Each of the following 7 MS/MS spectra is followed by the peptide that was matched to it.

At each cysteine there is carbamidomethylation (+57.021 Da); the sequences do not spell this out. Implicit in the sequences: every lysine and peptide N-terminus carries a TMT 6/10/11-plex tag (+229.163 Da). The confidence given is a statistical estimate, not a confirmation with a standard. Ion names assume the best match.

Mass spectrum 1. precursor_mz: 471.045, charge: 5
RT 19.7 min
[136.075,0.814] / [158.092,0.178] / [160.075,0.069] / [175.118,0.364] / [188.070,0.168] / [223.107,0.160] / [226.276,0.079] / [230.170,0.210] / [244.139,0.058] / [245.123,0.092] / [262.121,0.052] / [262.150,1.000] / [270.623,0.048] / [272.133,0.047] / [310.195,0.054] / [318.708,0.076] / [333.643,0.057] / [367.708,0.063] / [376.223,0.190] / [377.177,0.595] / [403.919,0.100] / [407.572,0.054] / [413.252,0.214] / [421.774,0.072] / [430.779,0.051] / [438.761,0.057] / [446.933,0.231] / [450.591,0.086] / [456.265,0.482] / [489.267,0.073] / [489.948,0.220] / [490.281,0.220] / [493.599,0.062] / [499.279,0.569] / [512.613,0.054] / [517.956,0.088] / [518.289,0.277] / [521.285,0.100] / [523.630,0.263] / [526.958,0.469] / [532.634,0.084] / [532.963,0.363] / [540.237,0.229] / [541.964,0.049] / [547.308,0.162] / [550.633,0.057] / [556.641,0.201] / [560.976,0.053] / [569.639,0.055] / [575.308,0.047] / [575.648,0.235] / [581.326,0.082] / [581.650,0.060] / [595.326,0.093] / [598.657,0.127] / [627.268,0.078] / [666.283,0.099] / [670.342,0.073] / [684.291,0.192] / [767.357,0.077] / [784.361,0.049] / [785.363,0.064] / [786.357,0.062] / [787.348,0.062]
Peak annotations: 175.118 -> y1+; 262.150 -> y2+; 377.177 -> y3+; 540.237 -> y4+; 270.623 -> y4++; 627.268 -> y5+; 684.291 -> y6+; 318.708 -> b3++; 376.223 -> b4++; 413.252 -> b6+++; 456.265 -> b7+++; 499.279 -> b8+++; 532.963 -> b9+++; 556.641 -> b10+++; 575.648 -> b11+++; 158.092 -> y1-NH3+; 244.139 -> y2-H2O+; 245.123 -> y2-NH3+; 666.283 -> y6-H2O+; 333.643 -> y6-H2O++; 310.195 -> b3-NH3++; 367.708 -> b4-NH3++; 136.075 -> immonium Y; 230.170 -> whole tag
First choice: RLHDEKEETAGSYDSR (prob. 0.99)
Formula: C93[13C]8H161N27[15N]2O35
Calculated mass: 2350.1919 Da
Backbone bonds with an ion: 12 of 15
Protein match: Protein diaphanous homolog 1 (DIAPH1, O60610)
Position in protein: 197-212
Residues whose order the peaks leave open: R1-H3, E5-K6

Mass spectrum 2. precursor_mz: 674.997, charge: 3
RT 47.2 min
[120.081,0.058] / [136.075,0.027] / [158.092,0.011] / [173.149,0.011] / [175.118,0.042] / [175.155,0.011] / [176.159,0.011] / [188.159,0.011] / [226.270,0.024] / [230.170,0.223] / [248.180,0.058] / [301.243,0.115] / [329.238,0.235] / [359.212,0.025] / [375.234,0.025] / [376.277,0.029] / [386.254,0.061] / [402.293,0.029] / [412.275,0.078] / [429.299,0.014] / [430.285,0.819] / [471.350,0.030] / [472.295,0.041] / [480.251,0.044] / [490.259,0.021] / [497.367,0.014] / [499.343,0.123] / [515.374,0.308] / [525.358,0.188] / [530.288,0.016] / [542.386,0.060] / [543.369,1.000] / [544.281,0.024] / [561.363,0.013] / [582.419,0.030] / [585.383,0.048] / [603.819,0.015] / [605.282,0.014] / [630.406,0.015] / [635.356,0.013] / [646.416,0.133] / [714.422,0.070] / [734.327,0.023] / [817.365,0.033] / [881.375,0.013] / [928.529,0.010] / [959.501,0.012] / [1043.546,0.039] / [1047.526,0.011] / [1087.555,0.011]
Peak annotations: 175.118 -> y1+; 375.234 -> y3+; 490.259 -> y4+; 605.282 -> y5+; 734.327 -> y6+; 881.375 -> y7+; 359.212 -> b1+; 472.295 -> b2+; 585.383 -> b3+; 714.422 -> b4+; 928.529 -> b6+; 1043.546 -> b7+; 158.092 -> y1-NH3+; 817.365 -> y7-CH4SO+; 230.170 -> whole tag
First choice: ELIEVDDVM(+15.99)EDDSLR (prob. 0.90)
Formula: C81[13C]4H140N19[15N]O34S
Calculated mass: 2021.9666 Da
Backbone bonds with an ion: 12 of 14
Protein match: GPN-loop GTPase 3 (GPN3, Q9UHW5)
Position in protein: 56-70
Residues whose order the peaks leave open: V5-D6, S13-L14

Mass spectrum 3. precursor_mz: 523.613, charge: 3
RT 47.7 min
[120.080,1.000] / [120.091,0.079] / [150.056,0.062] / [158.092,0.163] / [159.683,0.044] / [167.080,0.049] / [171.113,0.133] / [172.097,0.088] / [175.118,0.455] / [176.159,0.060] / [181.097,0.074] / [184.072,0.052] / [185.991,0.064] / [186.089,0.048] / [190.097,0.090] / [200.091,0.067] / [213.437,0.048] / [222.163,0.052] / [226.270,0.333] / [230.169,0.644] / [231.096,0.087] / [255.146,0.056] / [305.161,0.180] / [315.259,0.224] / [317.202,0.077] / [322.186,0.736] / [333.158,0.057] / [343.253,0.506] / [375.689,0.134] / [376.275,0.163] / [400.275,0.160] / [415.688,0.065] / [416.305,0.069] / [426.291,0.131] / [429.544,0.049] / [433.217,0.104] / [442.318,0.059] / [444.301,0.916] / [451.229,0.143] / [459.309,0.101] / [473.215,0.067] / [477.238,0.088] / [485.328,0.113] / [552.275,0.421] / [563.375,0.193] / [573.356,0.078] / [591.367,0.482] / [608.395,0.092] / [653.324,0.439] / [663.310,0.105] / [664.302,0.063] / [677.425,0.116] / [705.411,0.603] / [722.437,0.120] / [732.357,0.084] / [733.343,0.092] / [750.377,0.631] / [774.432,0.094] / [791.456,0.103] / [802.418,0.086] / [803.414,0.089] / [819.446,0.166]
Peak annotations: 175.118 -> y1+; 322.186 -> y2+; 451.229 -> y3+; 552.275 -> y4+; 653.324 -> y5+; 750.377 -> y6+; 375.689 -> y6++; 343.253 -> b1+; 444.301 -> b2+; 591.367 -> b3+; 705.411 -> b4+; 819.446 -> b5+; 158.092 -> y1-NH3+; 305.161 -> y2-NH3+; 433.217 -> y3-H2O+; 732.357 -> y6-H2O+; 733.343 -> y6-NH3+; 426.291 -> b2-H2O+; 573.356 -> b3-H2O+; 315.259 -> a1+; 416.305 -> a2+; 563.375 -> a3+; 791.456 -> a5+; 231.096 -> internal-TE; 473.215 -> internal-FNNP; 120.080 -> immonium F; 230.169 -> whole tag
First choice: LTFNNPTTEFR (prob. 0.99)
Formula: C68[13C]4H110N17[15N]O21
Calculated mass: 1567.8197 Da
Backbone bonds with an ion: 10 of 10
Protein match: Protein ENL (MLLT1, Q03111)
Position in protein: 122-132
Residues whose order the peaks leave open: none

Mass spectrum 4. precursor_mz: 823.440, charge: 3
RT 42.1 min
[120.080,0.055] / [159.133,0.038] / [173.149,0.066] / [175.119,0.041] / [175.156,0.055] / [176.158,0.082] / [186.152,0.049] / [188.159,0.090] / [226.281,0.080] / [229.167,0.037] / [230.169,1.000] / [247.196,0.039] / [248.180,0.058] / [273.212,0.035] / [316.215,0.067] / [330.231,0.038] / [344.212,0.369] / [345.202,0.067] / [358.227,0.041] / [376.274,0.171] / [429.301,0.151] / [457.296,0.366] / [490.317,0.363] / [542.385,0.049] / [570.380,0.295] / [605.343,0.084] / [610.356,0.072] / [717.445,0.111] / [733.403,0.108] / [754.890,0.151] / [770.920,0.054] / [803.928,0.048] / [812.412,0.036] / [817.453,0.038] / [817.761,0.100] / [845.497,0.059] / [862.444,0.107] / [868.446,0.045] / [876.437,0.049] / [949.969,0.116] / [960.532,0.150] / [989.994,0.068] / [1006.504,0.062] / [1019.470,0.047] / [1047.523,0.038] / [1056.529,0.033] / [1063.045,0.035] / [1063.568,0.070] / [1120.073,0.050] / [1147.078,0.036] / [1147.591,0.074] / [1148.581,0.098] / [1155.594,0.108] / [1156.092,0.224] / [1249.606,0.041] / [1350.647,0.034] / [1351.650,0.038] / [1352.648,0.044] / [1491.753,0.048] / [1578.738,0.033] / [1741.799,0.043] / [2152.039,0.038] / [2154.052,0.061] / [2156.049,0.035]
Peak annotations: 376.274 -> y1+; 490.317 -> y2+; 605.343 -> y3+; 733.403 -> y4+; 862.444 -> y5+; 610.356 -> y6++; 754.890 -> y8++; 812.412 -> y9++; 876.437 -> y10++; 949.969 -> y11++; 1006.504 -> y12++; 1063.045 -> y13++; 344.212 -> b1+; 457.296 -> b2+; 570.380 -> b3+; 717.445 -> b4+; 845.497 -> b5+; 960.532 -> b6+; 1249.606 -> b8+; 803.928 -> b9++; 868.446 -> b10++; 989.994 -> b12++; 1491.753 -> y8-NH3+; 316.215 -> a1+; 429.301 -> a2+; 542.385 -> a3+; 817.761 -> prec-NH3+++; 120.080 -> immonium F; 230.169 -> whole tag
First choice: NLLFQDCEKEQDNK (prob. 0.99)
Formula: C98[13C]12H177N24[15N]3O34S
Calculated mass: 2467.2986 Da
Backbone bonds with an ion: 12 of 13
Protein match: Cytoskeleton-associated protein 2 (CKAP2, Q8WWK9)
Position in protein: 556-569
Residues whose order the peaks leave open: C7-E8

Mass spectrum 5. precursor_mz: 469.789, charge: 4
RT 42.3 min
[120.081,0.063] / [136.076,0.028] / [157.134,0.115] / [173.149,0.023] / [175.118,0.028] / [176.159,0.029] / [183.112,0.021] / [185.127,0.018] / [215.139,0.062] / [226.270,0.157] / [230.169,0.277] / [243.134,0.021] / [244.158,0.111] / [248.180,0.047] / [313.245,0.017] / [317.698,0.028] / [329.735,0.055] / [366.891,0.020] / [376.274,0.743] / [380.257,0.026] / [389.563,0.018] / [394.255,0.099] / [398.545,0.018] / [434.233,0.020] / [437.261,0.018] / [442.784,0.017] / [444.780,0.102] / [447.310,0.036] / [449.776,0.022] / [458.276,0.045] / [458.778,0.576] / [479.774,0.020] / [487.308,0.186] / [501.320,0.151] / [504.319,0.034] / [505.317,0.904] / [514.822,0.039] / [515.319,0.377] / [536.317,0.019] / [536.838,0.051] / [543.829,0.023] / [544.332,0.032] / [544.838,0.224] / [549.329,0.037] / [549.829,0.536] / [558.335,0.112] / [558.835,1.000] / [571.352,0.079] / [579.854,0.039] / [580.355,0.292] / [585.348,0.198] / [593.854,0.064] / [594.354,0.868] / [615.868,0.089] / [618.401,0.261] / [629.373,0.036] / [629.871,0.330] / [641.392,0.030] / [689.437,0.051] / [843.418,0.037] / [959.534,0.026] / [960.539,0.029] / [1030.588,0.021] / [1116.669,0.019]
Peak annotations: 376.274 -> y1+; 505.317 -> y2+; 618.401 -> y3+; 689.437 -> y4+; 329.735 -> b2++; 394.255 -> b3++; 458.778 -> b4++; 515.319 -> b5++; 1116.669 -> b6+; 558.835 -> b6++; 594.354 -> b7++; 629.871 -> b8++; 487.308 -> y2-H2O+; 244.158 -> y2-H2O++; 536.317 -> y8-H2O++; 449.776 -> b4-H2O++; 549.829 -> b6-H2O++; 585.348 -> b7-H2O++; 157.134 -> internal-AL-CO; 185.127 -> internal-AL; 215.139 -> internal-EL-CO; 243.134 -> internal-EL; 230.169 -> whole tag
First choice: AKEELSAALEK (prob. 0.99)
Formula: C75[13C]12H149N16[15N]3O25
Calculated mass: 1875.1286 Da
Backbone bonds with an ion: 9 of 10
Protein match: TATA element modulatory factor (TMF1, P82094)
Position in protein: 692-702
Residues whose order the peaks leave open: A1-K2

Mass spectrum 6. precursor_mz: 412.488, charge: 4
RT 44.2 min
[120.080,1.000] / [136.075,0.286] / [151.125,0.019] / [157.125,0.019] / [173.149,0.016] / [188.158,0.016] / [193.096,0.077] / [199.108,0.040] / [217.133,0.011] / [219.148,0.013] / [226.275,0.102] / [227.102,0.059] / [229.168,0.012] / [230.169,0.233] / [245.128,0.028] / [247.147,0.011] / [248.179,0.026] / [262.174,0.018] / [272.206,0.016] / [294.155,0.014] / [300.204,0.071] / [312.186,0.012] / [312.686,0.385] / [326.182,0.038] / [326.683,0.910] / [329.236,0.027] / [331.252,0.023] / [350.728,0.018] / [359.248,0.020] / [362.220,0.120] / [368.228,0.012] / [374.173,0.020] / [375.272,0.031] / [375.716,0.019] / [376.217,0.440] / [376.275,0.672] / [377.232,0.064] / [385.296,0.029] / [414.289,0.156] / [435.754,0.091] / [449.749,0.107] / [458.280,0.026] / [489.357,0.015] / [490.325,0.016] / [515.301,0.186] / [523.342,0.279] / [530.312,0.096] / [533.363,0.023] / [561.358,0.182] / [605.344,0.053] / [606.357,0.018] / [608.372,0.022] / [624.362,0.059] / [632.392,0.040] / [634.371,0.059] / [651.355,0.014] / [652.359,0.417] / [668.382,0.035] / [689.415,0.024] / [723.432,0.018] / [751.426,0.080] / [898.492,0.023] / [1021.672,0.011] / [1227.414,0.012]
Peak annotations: 376.275 -> y1+; 523.342 -> y2+; 262.174 -> y2++; 329.236 -> b1+; 458.280 -> b2+; 515.301 -> b3+; 652.359 -> b4+; 326.683 -> b4++; 751.426 -> b5+; 376.217 -> b5++; 898.492 -> b6+; 449.749 -> b6++; 359.248 -> y1-NH3+; 634.371 -> y3-H2O+; 624.362 -> a4+; 723.432 -> a5+; 199.108 -> internal-PE-CO; 217.133 -> internal-FP-CO; 227.102 -> internal-PE; 245.128 -> internal-FP; 294.155 -> internal-GHV; 120.080 -> immonium F; 230.169 -> whole tag
First choice: VEGHVFPEFK (prob. 0.99)
Formula: C73[13C]8H121N15[15N]2O19
Calculated mass: 1645.9234 Da
Backbone bonds with an ion: 8 of 9
Protein match: Hepatocyte growth factor-regulated tyrosine kinase substrate (HGS, O14964)
Position in protein: 137-146
Residues whose order the peaks leave open: P7-E8

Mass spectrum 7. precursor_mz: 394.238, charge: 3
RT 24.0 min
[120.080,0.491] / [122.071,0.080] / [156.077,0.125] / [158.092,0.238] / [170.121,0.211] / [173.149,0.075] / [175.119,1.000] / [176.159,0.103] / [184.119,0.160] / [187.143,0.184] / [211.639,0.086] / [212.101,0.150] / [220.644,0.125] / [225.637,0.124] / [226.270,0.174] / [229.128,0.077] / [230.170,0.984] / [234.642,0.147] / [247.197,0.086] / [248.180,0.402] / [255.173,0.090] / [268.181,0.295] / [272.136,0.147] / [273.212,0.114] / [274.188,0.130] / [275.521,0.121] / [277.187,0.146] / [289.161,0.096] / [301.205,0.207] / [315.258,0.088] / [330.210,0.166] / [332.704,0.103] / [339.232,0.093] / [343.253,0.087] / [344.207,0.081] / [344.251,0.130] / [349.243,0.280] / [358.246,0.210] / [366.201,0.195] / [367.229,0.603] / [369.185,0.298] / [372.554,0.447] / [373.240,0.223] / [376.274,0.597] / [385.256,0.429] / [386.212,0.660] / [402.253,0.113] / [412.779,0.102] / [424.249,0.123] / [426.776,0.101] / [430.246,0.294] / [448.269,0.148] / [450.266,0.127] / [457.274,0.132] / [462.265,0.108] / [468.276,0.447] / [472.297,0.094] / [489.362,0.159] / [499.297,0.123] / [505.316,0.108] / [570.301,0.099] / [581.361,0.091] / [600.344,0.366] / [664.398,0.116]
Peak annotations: 175.119 -> y1+; 289.161 -> y2+; 386.212 -> y3+; 499.297 -> y4+; 600.344 -> y5+; 367.229 -> b1+; 184.119 -> b1++; 468.276 -> b2+; 234.642 -> b2++; 581.361 -> b3+; 158.092 -> y1-NH3+; 272.136 -> y2-NH3+; 369.185 -> y3-NH3+; 450.266 -> b2-H2O+; 225.637 -> b2-H2O++; 664.398 -> b4-H2O+; 332.704 -> b4-H2O++; 339.232 -> a1+; 230.170 -> whole tag
First choice: HTITIPNR (prob. 0.99)
Formula: C49[13C]4H90N15[15N]O14
Calculated mass: 1179.6927 Da
Backbone bonds with an ion: 7 of 7
Protein match: Tumor protein p73 (TP73, O15350)
Position in protein: 592-599
Residues whose order the peaks leave open: none

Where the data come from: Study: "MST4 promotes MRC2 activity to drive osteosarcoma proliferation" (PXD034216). Species: Homo sapiens. Conditions of this sample: strain: SaOS-2; material: osteosarcoma cells; tmt mix: MST4 overexpression and empty vector control, three replicates each. The digest was prepared with trypsin. Recorded with HCD fragmentation (instrument: Orbitrap Fusion).